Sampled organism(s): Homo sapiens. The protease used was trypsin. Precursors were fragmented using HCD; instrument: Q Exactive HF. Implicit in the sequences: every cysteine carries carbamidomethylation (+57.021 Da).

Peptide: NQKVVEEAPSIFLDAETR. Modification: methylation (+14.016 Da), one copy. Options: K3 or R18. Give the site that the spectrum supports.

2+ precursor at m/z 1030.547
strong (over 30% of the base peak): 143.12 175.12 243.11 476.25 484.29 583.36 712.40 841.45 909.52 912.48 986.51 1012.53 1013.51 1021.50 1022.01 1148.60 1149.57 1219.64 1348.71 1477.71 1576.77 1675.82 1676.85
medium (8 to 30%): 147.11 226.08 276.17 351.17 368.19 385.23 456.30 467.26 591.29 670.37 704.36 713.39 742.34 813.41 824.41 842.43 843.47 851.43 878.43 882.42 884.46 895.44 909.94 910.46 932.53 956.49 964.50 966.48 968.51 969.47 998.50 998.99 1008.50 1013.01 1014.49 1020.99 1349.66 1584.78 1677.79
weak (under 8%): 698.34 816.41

The site of modification is K3; the peptide is NQK(me)VVEEAPSIFLDAETR. Ion evidence (b_4 at 484.29, y_10 at 1148.60 and y_14 at 1576.77) fits K3, not R18.

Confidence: probable
Fragment annotation: 175.12: y_1, 226.08: b_2-NH3, 243.11: b_2, 276.17: y_2, 368.19: b_3-NH3, 385.23: b_3, 456.30: a_4, 467.26: b_4-NH3, 476.25: y_4, 484.29: b_4, 583.36: b_5, 704.36: y_6, 712.40: b_6, 824.41: b_7-NH3, 841.45: b_7, 851.43: y_7, 895.44: b_8-NH3, 912.48: b_8, 964.50: y_8, 1022.01: parent-NH3++, 1148.60: y_10, 1219.64: y_11, 1477.71: y_13, 1576.77: y_14, 1675.82: y_15